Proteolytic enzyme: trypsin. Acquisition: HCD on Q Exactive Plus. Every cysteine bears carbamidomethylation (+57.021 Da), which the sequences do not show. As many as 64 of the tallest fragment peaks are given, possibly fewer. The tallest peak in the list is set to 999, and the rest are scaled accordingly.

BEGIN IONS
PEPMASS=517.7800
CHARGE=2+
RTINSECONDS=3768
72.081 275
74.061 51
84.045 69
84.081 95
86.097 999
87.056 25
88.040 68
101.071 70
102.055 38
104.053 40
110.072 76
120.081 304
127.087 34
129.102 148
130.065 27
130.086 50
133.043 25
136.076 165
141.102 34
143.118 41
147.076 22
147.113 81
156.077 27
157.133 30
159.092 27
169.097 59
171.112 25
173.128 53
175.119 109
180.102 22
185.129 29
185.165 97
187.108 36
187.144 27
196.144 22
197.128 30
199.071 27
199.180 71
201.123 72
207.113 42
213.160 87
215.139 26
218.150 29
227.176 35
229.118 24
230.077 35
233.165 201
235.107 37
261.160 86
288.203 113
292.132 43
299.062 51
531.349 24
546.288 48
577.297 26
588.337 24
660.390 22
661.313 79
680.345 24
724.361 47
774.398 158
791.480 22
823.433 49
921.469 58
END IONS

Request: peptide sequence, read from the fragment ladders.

The precursor appears at m/z 517.7800 with charge 2+; its neutral mass is 1033.545 Da.

y ions: C-terminus first, starting mass water plus a proton (19.018):
y1 175.119: +156.101 = R
y2 288.203: +113.084 = L/I
y4 546.288: +258.085 = a gap consistent with E + E
y5 661.313: +115.025 = D
y6 774.398: +113.085 = L/I
y7 921.469: +147.071 = F
Last y ion to whole peptide (MH+): 113.08 = L/I

So far the sequence reads LFLD<258.085>LR, with masses in place of the unread parts. I and L are not distinguished.

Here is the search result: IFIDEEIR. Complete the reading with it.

258.085 = EE (calculated 258.085)
Whole peptide: calculated 1033.544 Da, measured 1033.545.

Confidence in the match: 99%
Peak annotations: 175.119: y(1), 288.203: y(2), 546.288: y(4), 661.313: y(5), 774.398: y(6), 921.469: y(7), 261.160: b(2), 233.165: a(2), 201.123: int. ID-CO, 229.118: int. ID, 84.045: immonium E-H2O, 86.097: immonium L/I, 88.040: immonium D, 102.055: immonium E, 120.081: immonium F